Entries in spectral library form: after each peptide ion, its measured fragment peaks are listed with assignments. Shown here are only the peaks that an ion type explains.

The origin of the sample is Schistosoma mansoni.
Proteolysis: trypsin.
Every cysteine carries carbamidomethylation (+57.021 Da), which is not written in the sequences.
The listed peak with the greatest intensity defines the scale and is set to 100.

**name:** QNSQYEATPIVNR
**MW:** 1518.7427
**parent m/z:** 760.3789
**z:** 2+
│ ProductMz │ Abund │ assignment │
│ 136.076 │ 6 │ imm Y │
│ 175.119 │ 14 │ y1 │
│ 198.088 │ 16 │ internal SQ-H2O │
│ 216.098 │ 12 │ internal SQ │
│ 225.098 │ 12 │ b2-H2O │
│ 226.082 │ 22 │ b2-NH3 │
│ 243.109 │ 13 │ b2 │
│ 272.136 │ 5 │ y2-NH3 │
│ 289.162 │ 14 │ y2 │
│ 293.114 │ 4 │ internal YE │
│ 312.130 │ 21 │ b3-H2O │
│ 313.114 │ 24 │ b3-NH3 │
│ 330.141 │ 16 │ b3 │
│ 371.203 │ 3 │ y3-NH3 │
│ 388.231 │ 12 │ y3 │
│ 440.190 │ 11 │ b4-H2O │
│ 441.172 │ 15 │ b4-NH3 │
│ 501.316 │ 4 │ y4 │
│ 581.341 │ 15 │ y5-NH3 │
│ 598.368 │ 99 │ y5 │
│ 604.237 │ 12 │ b5-NH3 │
│ 699.414 │ 37 │ y6 │
│ 732.300 │ 4 │ b6-H2O │
│ 752.441 │ 3 │ y7-H2O │
│ 770.453 │ 95 │ y7 │
│ 881.486 │ 9 │ y8-H2O │
│ 899.493 │ 95 │ y8 │
│ 1062.559 │ 100 │ y9 │
│ 1172.604 │ 3 │ y10-H2O │
│ 1173.590 │ 9 │ y10-NH3 │
│ 1190.618 │ 19 │ y10 │
│ 1259.639 │ 3 │ y11-H2O │
│ 1277.649 │ 61 │ y11 │
//
Conf.: 0.99

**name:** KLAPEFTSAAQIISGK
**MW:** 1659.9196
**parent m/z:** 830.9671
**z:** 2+
│ ProductMz │ Abund │ assignment │
│ 120.081 │ 8 │ imm F │
│ 129.102 │ 100 │ y1-H2O │
│ 130.087 │ 8 │ y1-NH3 │
│ 147.113 │ 14 │ y1 │
│ 173.128 │ 8 │ internal IS-CO │
│ 199.108 │ 10 │ internal PE-CO │
│ 201.123 │ 9 │ internal IS │
│ 204.134 │ 13 │ y2 │
│ 224.175 │ 9 │ b2-H2O │
│ 227.103 │ 27 │ internal PE │
│ 271.141 │ 6 │ internal AAQ │
│ 285.229 │ 10 │ a3 │
│ 291.166 │ 53 │ y3 │
│ 295.213 │ 28 │ b3-H2O │
│ 296.198 │ 7 │ b3-NH3 │
│ 313.224 │ 53 │ b3 │
│ 374.171 │ 8 │ internal PEF │
│ 404.252 │ 31 │ y4 │
│ 517.335 │ 11 │ y5 │
│ 645.393 │ 15 │ y6 │
│ 716.427 │ 14 │ y7 │
│ 787.456 │ 12 │ y8 │
│ 874.497 │ 18 │ y9 │
│ 975.546 │ 15 │ y10 │
│ 1122.608 │ 28 │ y11 │
│ 1144.591 │ 42 │ b11 │
│ 1257.673 │ 19 │ b12 │
│ 1348.705 │ 66 │ y13 │
│ 1419.753 │ 12 │ y14 │
//
Conf.: 0.99

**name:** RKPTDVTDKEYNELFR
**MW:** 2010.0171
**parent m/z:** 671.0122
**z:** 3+
│ ProductMz │ Abund │ assignment │
│ 158.092 │ 29 │ y1-NH3 │
│ 175.119 │ 62 │ y1 │
│ 435.271 │ 17 │ y3 │
│ 598.332 │ 68 │ b5 │
│ 678.361 │ 42 │ y5 │
│ 841.418 │ 100 │ y6 │
│ 913.477 │ 52 │ b8 │
│ 952.453 │ 23 │ y7-H2O │
│ 970.458 │ 92 │ y7 │
│ 1098.553 │ 16 │ y8 │
│ 1152.596 │ 23 │ b10-H2O │
│ 1170.620 │ 19 │ b10 │
│ 1213.583 │ 25 │ y9 │
//
Conf.: 0.99

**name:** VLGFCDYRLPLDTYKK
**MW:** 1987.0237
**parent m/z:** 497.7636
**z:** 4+
│ ProductMz │ Abund │ assignment │
│ 147.113 │ 30 │ y1 │
│ 185.165 │ 100 │ a2 │
│ 213.160 │ 19 │ b2 │
│ 257.198 │ 3 │ y2-H2O │
│ 275.207 │ 22 │ y2 │
│ 326.172 │ 7 │ internal PLD │
│ 433.257 │ 4 │ internal YRL │
│ 438.273 │ 6 │ y3 │
│ 539.320 │ 25 │ y4 │
│ 595.229 │ 7 │ internal CDYR │
│ 636.336 │ 3 │ y5-H2O │
│ 654.345 │ 19 │ y5 │
│ 718.377 │ 5 │ internal PLDTYK │
│ 767.432 │ 9 │ y6 │
│ 864.483 │ 13 │ y7 │
//
Conf.: 0.99

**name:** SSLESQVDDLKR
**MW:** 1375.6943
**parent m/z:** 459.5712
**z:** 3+
│ ProductMz │ Abund │ assignment │
│ 101.071 │ 33 │ imm Q │
│ 102.055 │ 71 │ imm E │
│ 147.076 │ 26 │ a2 │
│ 175.119 │ 100 │ y1 │
│ 315.165 │ 28 │ y5-NH3^2+ │
│ 416.300 │ 20 │ y3 │
│ 428.732 │ 9 │ y7-NH3^2+ │
│ 531.327 │ 14 │ y4 │
│ 629.324 │ 28 │ y5-NH3 │
│ 646.349 │ 48 │ y5 │
│ 745.417 │ 45 │ y6 │
│ 960.518 │ 16 │ y8 │
│ 1071.542 │ 8 │ y9-H2O │
//
Conf.: 0.98